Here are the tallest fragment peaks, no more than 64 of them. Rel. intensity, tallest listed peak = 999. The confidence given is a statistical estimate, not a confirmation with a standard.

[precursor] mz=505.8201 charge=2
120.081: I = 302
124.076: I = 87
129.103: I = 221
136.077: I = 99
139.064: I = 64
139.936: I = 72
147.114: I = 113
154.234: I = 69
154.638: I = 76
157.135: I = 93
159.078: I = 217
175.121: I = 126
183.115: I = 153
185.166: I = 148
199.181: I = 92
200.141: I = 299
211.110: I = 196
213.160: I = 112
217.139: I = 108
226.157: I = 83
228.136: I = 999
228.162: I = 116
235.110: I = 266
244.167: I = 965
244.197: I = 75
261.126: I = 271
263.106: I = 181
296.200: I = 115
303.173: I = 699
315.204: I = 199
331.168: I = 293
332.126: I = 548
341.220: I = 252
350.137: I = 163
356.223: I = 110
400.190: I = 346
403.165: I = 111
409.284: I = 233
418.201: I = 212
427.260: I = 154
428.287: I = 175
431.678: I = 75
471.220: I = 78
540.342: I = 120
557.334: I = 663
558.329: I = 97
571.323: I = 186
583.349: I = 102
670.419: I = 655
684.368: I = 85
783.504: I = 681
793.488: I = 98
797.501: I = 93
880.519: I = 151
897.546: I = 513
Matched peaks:
ion	m/z
y1 +K	147.114
y2 +P	244.167
y3 +A	315.204
y4 +L	428.287
y5 +E	557.334
y6 +I	670.419
y7 +L	783.504
y8 +N	897.546
b2 +IN	228.136
b3 +L	341.220
b5 +IE	583.349
y1-H2O	129.103
y2-H2O	226.157
y8-NH3	880.519
b2-NH3	211.110
a2	200.141
internal LIE	356.223
internal IELA	427.260
Best hit: INLIELAPK - confident
Modifications: none; Molecular formula: C47H83N11O13; Calculated mass: 1009.6172 Da; Error: +8.4 ppm; Matched intensity: 51%; Bond coverage: 8 of 8; From protein: TIGR02688 protein (DEACI_0025, A0A8S0X1F5); Residues: 221-229; Taxon: Acididesulfobacillus acetoxydans

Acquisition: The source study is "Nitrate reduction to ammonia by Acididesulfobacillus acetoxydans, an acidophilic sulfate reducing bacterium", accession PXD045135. Source species: Acididesulfobacillus acetoxydans. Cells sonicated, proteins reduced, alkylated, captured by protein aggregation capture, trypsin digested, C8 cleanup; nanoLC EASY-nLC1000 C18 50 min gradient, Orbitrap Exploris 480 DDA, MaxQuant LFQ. Recorded for this sample: strain: DSM 29876; material: cells; medium: anoxic basal medium with glycerol and yeast extract; time: mid-exponential phase; treatment: nitrate as electron acceptor (20 mM nitrate). The peptides come from proteins digested with trypsin. Data were collected with HCD fragmentation on Orbitrap Exploris 480.